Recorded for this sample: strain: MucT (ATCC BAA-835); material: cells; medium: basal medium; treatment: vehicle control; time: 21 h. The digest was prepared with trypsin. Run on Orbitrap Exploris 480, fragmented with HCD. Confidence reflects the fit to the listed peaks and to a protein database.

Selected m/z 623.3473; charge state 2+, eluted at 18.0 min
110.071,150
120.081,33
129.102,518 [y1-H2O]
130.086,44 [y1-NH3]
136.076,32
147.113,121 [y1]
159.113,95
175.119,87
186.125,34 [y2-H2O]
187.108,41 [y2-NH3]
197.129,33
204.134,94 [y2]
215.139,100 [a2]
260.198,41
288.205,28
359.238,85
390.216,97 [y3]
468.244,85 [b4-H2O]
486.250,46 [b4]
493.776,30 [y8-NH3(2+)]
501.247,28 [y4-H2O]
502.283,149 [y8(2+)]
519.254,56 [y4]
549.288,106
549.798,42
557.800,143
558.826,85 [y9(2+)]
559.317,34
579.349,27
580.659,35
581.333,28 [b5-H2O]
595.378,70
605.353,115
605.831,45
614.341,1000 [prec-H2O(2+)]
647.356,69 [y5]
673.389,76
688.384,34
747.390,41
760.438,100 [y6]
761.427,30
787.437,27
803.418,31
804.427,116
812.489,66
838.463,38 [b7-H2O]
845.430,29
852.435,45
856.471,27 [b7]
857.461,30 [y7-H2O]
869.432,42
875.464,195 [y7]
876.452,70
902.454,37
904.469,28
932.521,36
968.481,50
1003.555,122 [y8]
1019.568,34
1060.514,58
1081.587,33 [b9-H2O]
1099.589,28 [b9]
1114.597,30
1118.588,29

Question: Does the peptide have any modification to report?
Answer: Negative.

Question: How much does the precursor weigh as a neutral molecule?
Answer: 1244.680 Da = 2 × (m/z − 1.00728).

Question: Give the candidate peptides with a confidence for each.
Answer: ELKDLKEWGK (confidence 0.99)

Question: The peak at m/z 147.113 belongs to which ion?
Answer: Ion y1 is the peak at m/z 147.113: the last residue (K), charge 1+.

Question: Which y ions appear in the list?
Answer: y1, y2, y3, y4, y5, y6, y7, y8 and y9.